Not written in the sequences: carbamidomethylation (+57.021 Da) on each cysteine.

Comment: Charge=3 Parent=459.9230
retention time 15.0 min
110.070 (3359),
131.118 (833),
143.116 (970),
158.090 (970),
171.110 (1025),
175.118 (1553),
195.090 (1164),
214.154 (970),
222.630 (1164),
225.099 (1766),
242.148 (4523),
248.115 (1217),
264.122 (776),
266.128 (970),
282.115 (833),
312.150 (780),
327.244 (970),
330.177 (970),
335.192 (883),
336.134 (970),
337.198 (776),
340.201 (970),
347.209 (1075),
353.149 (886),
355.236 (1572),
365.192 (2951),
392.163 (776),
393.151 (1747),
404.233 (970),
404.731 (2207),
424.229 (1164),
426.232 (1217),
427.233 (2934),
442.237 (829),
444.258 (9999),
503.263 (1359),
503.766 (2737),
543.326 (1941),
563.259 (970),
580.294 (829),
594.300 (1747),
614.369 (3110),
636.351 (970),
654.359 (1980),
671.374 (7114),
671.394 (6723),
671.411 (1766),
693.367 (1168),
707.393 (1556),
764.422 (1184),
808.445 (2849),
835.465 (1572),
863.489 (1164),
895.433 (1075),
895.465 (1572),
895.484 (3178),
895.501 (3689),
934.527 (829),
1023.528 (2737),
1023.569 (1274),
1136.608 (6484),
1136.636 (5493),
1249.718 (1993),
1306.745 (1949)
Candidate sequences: {"AGILQSHGAVPTAR": "confident"}
Error: -3.8 ppm; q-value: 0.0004; Order not shown by the fragments: T12-A13
Fragment assignments: {"110.070": "Imm-H", "158.090": "y1-NH3", "175.118": "y1", "195.090": "internal HG", "214.154": "a3", "222.630": "y4²⁺", "225.099": "internal SH", "242.148": "b3", "330.177": "y3-NH3", "347.209": "y3", "355.236": "b4", "365.192": "internal HGAV", "404.731": "y8²⁺", "427.233": "y4-NH3", "444.258": "y4", "503.263": "y10-H2O²⁺", "503.766": "y10-NH3²⁺", "543.326": "y5", "614.369": "y6", "654.359": "y7-NH3", "671.374": "y7", "707.393": "b7", "808.445": "y8", "895.465": "y9", "934.527": "b10", "1023.528": "y10", "1136.608": "y11", "1249.718": "y12", "1306.745": "y13"}

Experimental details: Digestion: trypsin. The instrument was TripleTOF 5600.